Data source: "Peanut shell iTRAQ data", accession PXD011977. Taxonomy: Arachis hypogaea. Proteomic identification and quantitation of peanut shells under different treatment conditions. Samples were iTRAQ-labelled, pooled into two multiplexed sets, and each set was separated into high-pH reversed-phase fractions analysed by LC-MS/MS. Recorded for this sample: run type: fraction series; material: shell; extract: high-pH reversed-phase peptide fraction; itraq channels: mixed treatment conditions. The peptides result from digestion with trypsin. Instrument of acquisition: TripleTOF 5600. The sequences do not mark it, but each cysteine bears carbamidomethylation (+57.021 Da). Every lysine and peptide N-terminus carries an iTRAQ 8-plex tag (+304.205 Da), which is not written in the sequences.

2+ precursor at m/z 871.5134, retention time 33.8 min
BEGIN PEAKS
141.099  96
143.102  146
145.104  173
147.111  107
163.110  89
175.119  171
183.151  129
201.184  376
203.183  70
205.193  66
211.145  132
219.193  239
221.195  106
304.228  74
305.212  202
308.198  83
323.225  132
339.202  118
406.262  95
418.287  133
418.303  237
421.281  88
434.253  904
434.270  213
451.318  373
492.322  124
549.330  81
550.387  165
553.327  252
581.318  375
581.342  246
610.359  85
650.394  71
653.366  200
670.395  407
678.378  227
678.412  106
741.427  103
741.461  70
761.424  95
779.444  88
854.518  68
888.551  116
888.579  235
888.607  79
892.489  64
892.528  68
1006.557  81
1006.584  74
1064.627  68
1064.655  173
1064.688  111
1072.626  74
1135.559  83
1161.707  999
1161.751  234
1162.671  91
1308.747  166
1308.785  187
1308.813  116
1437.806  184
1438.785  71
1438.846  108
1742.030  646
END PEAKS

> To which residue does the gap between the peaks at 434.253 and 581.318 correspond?
A gap of 147.065 fits phenylalanine (F), residue mass 147.068.

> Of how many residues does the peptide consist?
Its length is 13 residues.

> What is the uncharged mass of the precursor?
Computed: 1741.012 Da. Method: (m/z − 1.00728) × 2.

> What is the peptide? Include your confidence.
EFPPLIAPPTSIR
Assignment confidence: secure, 99%
Runners-up: none

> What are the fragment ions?
y(1): 175.119
internal PL-CO: 183.151
internal PL: 211.145
intact tag: 305.212
internal PPL: 308.198
a(1): 406.262
internal PPLI: 421.281
b(1): 434.253
internal PPLIA: 492.322
a(2): 553.327
b(2): 581.318
y(11)^2: 581.342
a(3): 650.394
y(6)-NH3: 653.366
y(6): 670.395
b(3): 678.378
y(7): 741.427
y(8): 854.518
y(10): 1064.655
b(7): 1072.626
y(11): 1161.707
y(12): 1308.785
p: 1742.030

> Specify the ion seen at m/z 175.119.
That's y(1) at m/z 175.119, in other words the last residue (R), charge 1+.

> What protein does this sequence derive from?
LysM domain-containing protein (Ahy_Scaffold5g107761, A0A444WQ44), residues 334 to 346 (shared; other genes: 1).

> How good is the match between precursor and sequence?
Error in ppm: +2.4 (calculated m/z 871.5113).